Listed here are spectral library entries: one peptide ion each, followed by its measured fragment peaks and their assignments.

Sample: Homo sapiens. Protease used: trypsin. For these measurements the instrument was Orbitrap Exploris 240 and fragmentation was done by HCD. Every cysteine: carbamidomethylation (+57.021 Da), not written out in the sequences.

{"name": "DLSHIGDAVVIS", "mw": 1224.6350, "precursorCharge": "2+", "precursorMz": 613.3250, "peakList": [[129.103, 123], [130.086, 48], [131.071, 47], [136.076, 111], [136.212, 43], [143.119, 82, "int IG-CO"], [147.113, 71], [155.082, 48], [156.605, 53], [159.091, 59], [171.114, 61, "int IG"], [175.119, 87], [185.166, 191, "int VI-CO"], [187.072, 66, "int DA"], [187.108, 123], [199.180, 69], [201.124, 126, "a2"], [210.026, 72], [213.161, 120, "int VI"], [215.103, 179], [215.141, 80], [219.135, 326, "y2"], [219.629, 44], [229.118, 94, "b2"], [230.117, 45], [235.109, 65], [243.439, 54], [286.141, 109, "int IGD"], [300.157, 123], [314.131, 61], [344.146, 65], [401.166, 339], [453.207, 230, "b4"], [468.247, 54], [485.108, 54], [486.258, 61], [514.254, 116], [515.269, 59], [566.296, 161, "b5"], [585.309, 57], [623.315, 65, "b6"], [713.664, 51], [738.342, 147, "b7"], [781.378, 75], [792.381, 64], [795.361, 62], [809.383, 795, "b8"], [813.437, 80], [880.451, 112, "a9"], [908.446, 999, "b9"], [908.656, 74], [979.521, 106, "y10-H2O"], [1007.516, 509, "b10"]]}
P(correct): 99%

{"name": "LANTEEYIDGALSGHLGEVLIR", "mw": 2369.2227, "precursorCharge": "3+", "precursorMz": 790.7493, "peakList": [[175.119, 999, "y1"], [175.137, 102], [177.102, 299], [185.128, 355, "b2"], [188.104, 155], [198.087, 124], [201.124, 408], [205.097, 370], [210.025, 197], [216.097, 315], [231.098, 111], [242.150, 109, "int GAL"], [259.093, 120], [259.145, 201], [262.118, 544], [265.117, 107], [283.129, 354], [299.171, 156, "b3"], [304.166, 174], [307.144, 161], [327.129, 115], [338.183, 147], [361.188, 326], [363.176, 111], [364.173, 114], [381.192, 926], [405.214, 114], [406.211, 261], [409.187, 596], [435.240, 113], [462.244, 105], [463.234, 287], [480.261, 844], [492.225, 147], [500.353, 142, "y4"], [508.255, 370], [510.234, 142], [531.286, 326], [581.307, 142], [591.290, 221], [597.351, 139, "y11++"], [609.303, 139], [628.338, 109], [661.384, 318, "y13++"], [686.418, 498, "y6"], [718.898, 375, "y14++"], [723.702, 100], [773.393, 638], [775.448, 371, "y15++"], [799.510, 296, "y7"], [856.965, 283, "y16++"], [921.500, 262, "y17++"], [921.980, 172], [936.562, 179, "y8"], [986.016, 122, "y18++"], [993.584, 386, "y9"], [994.571, 181], [1036.519, 135, "y19++"], [1080.619, 598, "y10"], [1193.709, 330, "y11"], [1264.703, 154], [1321.765, 267, "y13"], [1436.786, 430, "y14"], [1549.872, 113, "y15"]]}
P(correct): 99%